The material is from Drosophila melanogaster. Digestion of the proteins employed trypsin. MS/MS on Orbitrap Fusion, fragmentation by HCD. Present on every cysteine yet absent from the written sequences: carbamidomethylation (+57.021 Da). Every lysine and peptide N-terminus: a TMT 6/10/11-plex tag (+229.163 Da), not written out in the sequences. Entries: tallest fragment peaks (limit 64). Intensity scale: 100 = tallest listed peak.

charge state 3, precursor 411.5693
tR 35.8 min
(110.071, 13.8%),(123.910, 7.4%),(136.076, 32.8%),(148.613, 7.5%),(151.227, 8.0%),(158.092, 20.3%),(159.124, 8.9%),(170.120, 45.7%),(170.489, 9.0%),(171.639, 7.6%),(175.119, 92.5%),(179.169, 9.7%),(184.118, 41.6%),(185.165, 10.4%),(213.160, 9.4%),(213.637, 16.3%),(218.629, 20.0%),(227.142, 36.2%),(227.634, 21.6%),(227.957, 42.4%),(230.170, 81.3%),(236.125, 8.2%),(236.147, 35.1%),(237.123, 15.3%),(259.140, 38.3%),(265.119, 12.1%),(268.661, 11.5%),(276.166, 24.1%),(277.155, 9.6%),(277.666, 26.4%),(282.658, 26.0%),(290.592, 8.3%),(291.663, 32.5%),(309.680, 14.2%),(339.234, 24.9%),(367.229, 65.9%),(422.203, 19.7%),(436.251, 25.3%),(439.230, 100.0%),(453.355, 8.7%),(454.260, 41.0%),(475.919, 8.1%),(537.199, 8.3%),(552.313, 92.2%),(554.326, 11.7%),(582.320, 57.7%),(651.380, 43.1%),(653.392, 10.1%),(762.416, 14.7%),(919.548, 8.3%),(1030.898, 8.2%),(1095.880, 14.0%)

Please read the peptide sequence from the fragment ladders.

Precursor (3+) at m/z 411.5693: neutral mass 1231.686 Da.

y series, reading in from the C-terminus, initial value water plus a proton (19.018):
y1 175.119: +156.101 = R
y2 276.166: +101.047 = T
y3 439.230: +163.064 = Y
y4 552.313: +113.083 = L/I
y5 651.380: +99.067 = V
Mass difference, last y ion to MH+: 581.31 = residues not identified by this step

b series (read from the N-terminus; start 1.007, a proton):
b1 367.229: +366.222 = H with the terminal +229.16
b2 454.260: +87.031 = S
b3 582.320: +128.060 = Q

The match is HSQVIYTR (calculated mass 1231.688 Da). Caveat: nothing in these steps tells L from I.

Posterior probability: 0.99
Ion assignments:
110.071 imm(H)
136.076 imm(Y)
158.092 y1-NH3
175.119 y1
184.118 b1++
185.165 int VI-CO
213.160 int VI
218.629 b2-H2O++
227.634 b2++
230.170 tag ion
237.123 int YT-CO
259.140 y2-NH3
265.119 int YT
276.166 y2
277.155 int IY
282.658 b3-H2O++
291.663 b3++
339.234 a1
367.229 b1
422.203 y3-NH3
436.251 b2-H2O
439.230 y3
454.260 b2
552.313 y4
554.326 a3
582.320 b3
651.380 y5
762.416 y6-NH3